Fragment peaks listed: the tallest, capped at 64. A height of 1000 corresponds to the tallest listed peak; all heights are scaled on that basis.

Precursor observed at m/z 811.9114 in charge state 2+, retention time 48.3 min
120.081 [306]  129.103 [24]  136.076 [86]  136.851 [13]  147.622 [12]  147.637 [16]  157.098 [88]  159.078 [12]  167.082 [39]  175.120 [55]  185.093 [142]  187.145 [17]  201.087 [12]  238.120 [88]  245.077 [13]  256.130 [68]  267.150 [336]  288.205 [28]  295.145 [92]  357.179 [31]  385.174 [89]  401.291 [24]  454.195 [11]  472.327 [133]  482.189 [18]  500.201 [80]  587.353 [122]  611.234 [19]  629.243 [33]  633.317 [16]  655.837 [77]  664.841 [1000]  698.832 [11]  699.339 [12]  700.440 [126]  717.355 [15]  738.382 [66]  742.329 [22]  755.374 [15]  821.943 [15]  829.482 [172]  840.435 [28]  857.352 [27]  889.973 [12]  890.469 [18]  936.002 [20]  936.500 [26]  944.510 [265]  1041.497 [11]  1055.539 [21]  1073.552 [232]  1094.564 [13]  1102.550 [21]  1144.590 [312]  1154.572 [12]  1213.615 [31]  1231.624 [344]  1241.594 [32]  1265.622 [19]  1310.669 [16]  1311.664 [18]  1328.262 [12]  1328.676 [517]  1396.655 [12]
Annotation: imm(F) = 120.081, int(PS-CO) = 157.098, int(SA) = 159.078, int(PS-H2O) = 167.082, y1+ = 175.120, int(PS) = 185.093, int(AE) = 201.087, int(PSA-H2O) = 238.120, int(ED) = 245.077, int(PSA) = 256.130, a2+ = 267.150, y2+ = 288.205, b2+ = 295.145, int(PSAE) = 385.174, y3+ = 401.291, y4+ = 472.327, int(PSAED) = 500.201, y5+ = 587.353, int(PSAEDE) = 629.243, y12-H2O++ = 655.837, y12++ = 664.841, y6+ = 700.440, y13++ = 738.382, y7+ = 829.482, y8+ = 944.510, y9-H2O+ = 1055.539, y9+ = 1073.552, y10+ = 1144.590, y11-H2O+ = 1213.615, y11+ = 1231.624, y12-H2O+ = 1310.669, y12-H2O+ iso1 = 1311.664, y12+ = 1328.676
Top candidate: FFPSAEDEIDALLR
Chance of being right: 0.99
Mods: none
Chemical formula: C74H111N17O24
Theoretical neutral mass: 1621.7988 Da
Intensity explained: 89%
Backbone bonds with an ion: 13 of 13
Source protein: Branched-chain amino acid ABC transporter substrate-binding protein (C3Y92_07870, A0A4P6HMG3)
Neutral mass: 1621.808 Da
Order not shown by the fragments: none

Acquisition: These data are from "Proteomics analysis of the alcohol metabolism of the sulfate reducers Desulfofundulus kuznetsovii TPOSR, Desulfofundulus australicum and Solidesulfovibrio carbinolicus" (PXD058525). Conditions of this sample: material: cells; genotype: wild type; treatment: electron donor: methanol; dose: 20 mM; medium: sulfate basal medium with cobalt and vitamin B12; time: mid-exponential phase. The proteins were cleaved with trypsin. The measurements used Orbitrap Exploris 480 as the mass spectrometer and HCD for fragmentation.